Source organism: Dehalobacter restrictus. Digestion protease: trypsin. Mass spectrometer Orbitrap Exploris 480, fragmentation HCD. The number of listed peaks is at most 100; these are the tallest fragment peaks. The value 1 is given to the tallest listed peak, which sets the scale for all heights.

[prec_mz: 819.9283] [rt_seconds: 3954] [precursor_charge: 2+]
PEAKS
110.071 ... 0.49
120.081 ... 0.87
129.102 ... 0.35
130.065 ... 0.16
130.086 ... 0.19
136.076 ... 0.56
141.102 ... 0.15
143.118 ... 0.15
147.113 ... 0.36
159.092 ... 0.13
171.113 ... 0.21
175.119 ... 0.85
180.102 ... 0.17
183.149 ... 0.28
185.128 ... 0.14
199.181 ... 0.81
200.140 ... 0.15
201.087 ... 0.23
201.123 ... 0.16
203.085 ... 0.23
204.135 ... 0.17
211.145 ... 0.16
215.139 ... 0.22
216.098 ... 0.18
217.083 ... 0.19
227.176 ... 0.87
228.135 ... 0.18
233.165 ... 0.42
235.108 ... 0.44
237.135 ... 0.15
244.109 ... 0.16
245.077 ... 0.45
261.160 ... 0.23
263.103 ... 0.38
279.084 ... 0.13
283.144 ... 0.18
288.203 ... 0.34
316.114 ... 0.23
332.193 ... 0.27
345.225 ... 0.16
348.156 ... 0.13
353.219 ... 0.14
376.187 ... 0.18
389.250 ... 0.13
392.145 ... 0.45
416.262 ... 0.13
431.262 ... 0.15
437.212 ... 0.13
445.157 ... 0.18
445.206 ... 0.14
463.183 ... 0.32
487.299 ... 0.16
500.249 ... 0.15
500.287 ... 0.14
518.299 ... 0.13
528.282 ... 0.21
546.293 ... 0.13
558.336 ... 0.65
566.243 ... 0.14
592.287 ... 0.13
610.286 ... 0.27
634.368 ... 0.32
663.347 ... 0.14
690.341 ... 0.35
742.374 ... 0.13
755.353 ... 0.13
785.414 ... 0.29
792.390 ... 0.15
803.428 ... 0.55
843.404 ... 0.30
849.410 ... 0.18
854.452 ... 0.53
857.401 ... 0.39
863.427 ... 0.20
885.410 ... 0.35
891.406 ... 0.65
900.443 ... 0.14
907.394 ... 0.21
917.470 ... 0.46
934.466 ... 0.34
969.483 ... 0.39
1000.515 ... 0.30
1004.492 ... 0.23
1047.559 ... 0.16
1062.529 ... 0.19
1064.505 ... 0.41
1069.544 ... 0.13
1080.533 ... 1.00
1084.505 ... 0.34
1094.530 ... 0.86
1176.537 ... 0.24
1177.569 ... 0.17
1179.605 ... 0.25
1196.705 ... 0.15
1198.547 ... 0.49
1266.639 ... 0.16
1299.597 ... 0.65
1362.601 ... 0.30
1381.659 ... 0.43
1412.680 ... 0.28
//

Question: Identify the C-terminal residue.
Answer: That is arginine (R).

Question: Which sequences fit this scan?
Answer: ILLTNDDGYFAAGLR
Confidence in the match: 99%
Close rivals: nothing close

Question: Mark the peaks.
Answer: 120.081 immonium F, 136.076 immonium Y, 175.119 y1, 199.181 a2, 227.176 b2, 288.203 y2, 345.225 y3, 416.262 y4, 487.299 y5, 634.368 y6, 854.452 y8, 969.483 y9, 1084.505 y10, 1198.547 y11, 1299.597 y12, 1412.680 y13

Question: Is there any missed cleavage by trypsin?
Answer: There are none.

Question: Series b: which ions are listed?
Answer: b2.

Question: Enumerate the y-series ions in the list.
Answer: y1, y2, y3, y4, y5, y6, y8, y9, y10, y11, y12 and y13.